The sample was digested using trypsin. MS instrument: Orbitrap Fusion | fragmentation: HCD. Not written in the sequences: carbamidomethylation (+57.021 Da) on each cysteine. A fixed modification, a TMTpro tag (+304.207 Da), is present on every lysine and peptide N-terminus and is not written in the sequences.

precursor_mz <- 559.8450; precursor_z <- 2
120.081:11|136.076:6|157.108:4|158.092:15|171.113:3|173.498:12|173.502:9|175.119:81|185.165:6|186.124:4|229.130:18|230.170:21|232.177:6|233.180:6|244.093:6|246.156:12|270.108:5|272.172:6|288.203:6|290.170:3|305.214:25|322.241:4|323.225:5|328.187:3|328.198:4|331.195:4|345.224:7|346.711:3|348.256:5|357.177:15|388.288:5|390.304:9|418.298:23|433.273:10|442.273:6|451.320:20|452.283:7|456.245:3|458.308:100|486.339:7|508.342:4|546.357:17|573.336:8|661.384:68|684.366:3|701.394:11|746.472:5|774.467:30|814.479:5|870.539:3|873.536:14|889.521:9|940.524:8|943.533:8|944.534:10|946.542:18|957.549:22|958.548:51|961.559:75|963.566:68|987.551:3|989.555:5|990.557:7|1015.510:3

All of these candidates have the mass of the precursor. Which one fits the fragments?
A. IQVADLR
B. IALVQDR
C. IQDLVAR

Choose C, IQDLVAR. Matching b and y ions: 6 for A, 3 for B and 11 for C.

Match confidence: very high, 99%
Peak labels: 157.11 y1-H2O | 158.09 y1-NH3 | 171.11 int. VA | 175.12 y1 | 229.13 y2-NH3 | 244.09 int. QD | 246.16 y2 | 305.21 whole tag | 328.19 int. DLV | 328.20 y3-NH3 | 345.22 y3 | 357.18 int. QDL | 390.30 a1 | 418.30 b1 | 456.25 int. QDLV | 458.31 y4 | 546.36 b2 | 573.34 y5 | 661.38 b3 | 684.37 y6-NH3 | 701.39 y6 | 746.47 a4 | 774.47 b4 | 873.54 b5